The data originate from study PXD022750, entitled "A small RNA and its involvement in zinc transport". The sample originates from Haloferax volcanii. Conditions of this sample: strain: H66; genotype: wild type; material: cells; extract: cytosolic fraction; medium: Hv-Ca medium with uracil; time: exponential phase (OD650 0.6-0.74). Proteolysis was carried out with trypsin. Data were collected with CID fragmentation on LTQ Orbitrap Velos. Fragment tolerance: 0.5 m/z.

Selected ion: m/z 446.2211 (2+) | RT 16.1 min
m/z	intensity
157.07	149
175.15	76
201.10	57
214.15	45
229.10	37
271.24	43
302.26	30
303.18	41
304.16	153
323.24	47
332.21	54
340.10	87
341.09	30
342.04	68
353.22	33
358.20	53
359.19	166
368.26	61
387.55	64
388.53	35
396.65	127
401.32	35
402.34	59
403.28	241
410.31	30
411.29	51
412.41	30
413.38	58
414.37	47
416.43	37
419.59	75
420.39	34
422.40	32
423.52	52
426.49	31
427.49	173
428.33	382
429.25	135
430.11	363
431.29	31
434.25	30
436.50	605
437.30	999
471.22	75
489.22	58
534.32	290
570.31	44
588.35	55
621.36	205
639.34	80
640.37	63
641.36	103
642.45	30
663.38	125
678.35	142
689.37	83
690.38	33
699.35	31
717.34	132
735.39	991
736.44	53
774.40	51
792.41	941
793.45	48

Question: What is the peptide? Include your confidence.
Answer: VGGGSMVER, probability 99%

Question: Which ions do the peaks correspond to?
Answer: [(175.15, "y1 +R"), (304.16, "y2 +E"), (403.28, "y3 +V"), (534.32, "y4 +M"), (621.36, "y5 +S"), (678.35, "y6 +G"), (735.39, "y7 +G"), (792.41, "y8 +G"), (396.65, "y8²⁺"), (157.07, "b2 +VG"), (214.15, "b3 +G"), (271.24, "b4 +G"), (358.20, "b5 +S"), (489.22, "b6 +M"), (588.35, "b7 +V"), (717.34, "b8 +E"), (774.40, "y8-H2O"), (471.22, "b6-H2O"), (570.31, "b7-H2O"), (699.35, "b8-H2O"), (689.37, "a8"), (340.10, "b5-H2O or y6²⁺"), (437.30, "p-H2O²⁺"), (736.44, "y7+i"), (793.45, "y8+i")]

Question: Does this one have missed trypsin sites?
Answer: No missed cleavages.

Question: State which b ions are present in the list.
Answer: b2, b3, b4, b5, b6, b7 and b8.